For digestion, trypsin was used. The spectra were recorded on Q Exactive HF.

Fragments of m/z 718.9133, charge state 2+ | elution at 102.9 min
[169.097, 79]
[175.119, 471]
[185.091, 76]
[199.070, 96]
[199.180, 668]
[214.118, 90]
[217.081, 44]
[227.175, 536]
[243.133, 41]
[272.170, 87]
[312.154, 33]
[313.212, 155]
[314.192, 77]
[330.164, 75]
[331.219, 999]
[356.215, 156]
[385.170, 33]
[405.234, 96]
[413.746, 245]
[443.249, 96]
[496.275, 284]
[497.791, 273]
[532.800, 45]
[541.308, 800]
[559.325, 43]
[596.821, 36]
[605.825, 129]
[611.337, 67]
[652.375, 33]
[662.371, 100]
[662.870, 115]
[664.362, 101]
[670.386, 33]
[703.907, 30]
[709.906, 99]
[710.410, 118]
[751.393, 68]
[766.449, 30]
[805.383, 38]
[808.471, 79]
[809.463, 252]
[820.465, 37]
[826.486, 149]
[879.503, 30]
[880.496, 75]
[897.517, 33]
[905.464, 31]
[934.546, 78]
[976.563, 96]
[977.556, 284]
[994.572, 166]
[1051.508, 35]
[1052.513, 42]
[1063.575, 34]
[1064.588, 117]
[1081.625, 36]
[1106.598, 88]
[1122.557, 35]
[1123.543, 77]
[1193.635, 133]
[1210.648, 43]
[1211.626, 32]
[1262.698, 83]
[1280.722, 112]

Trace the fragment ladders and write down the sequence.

Neutral precursor mass: 1435.812 Da, from m/z 718.9133 at charge 2+.

y series, C-terminal residue first, counted from water plus a proton (19.018):
y1 175.119: +156.101 = R
y2 331.219: +156.100 = R
y4 559.325: +228.106 = a gap consistent with D + L/I, or E + V, or M + P
y? 826.486: +267.161 = an unread stretch
y? 897.517: +71.031 = A
y? 994.572: +97.055 = P
y? 1210.648: +216.076 = a gap consistent with D + T, or E + S
Beyond the last y ion, up to the whole peptide (MH+): 226.17 = maybe L/I + L/I

The b ladder begins at 1.007 (a proton) and is read from the N-terminus:
b2 227.175: +226.168 = maybe L/I + L/I
b3 356.215: +129.040 = E
b4 443.249: +87.034 = S
b6 611.337: +168.088 = a gap consistent with A + P
b? 1106.598: +495.261 = an unread stretch
b? 1262.698: +156.100 = R
What remains between the final b ion and the whole peptide (MH+, less water)? 156.11 = R

The steps fix [gap 226.168]ESPA[gap 267.161][gap 228.106]RR, where a mass stands for residues that they leave open.

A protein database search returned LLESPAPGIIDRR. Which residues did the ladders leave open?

226.168 Da is LL, whose residues add up to 226.168.
267.161 Da is PGI, whose residues add up to 267.158.
228.106 Da is ID, whose residues add up to 228.111.
Whole peptide: calculated 1435.815 Da, measured 1435.812.

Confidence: very strong
Annotation: 169.097 internal PA, 175.119 y(1), 185.091 internal SP, 199.070 internal ES-H2O, 199.180 a(2), 217.081 internal ES, 227.175 b(2), 243.133 internal LE, 312.154 internal LES-H2O, 314.192 y(2)-NH3, 330.164 internal LES, 331.219 y(2), 356.215 b(3), 385.170 internal ESPA, 405.234 y(7)-NH3(2+), 413.746 y(7)(2+), 443.249 b(4), 496.275 internal PGIID, 497.791 y(9)(2+), 532.800 y(10)-NH3(2+), 541.308 y(10)(2+), 559.325 y(4), 596.821 y(11)-H2O(2+), 605.825 y(11)(2+), 611.337 b(6), 652.375 internal PGIIDR, 662.371 y(12)(2+), 662.870 y(12)(2+) isotope, 709.906 precursor-H2O(2+), 710.410 precursor-H2O(2+) isotope, 808.471 y(7)-H2O, 809.463 y(7)-NH3, 826.486 y(7), 879.503 y(8)-H2O, 880.496 y(8)-NH3, 897.517 y(8), 976.563 y(9)-H2O, 977.556 y(9)-NH3, 994.572 y(9), 1064.588 y(10)-NH3, 1106.598 b(11), 1193.635 y(11)-NH3, 1210.648 y(11), 1262.698 b(12)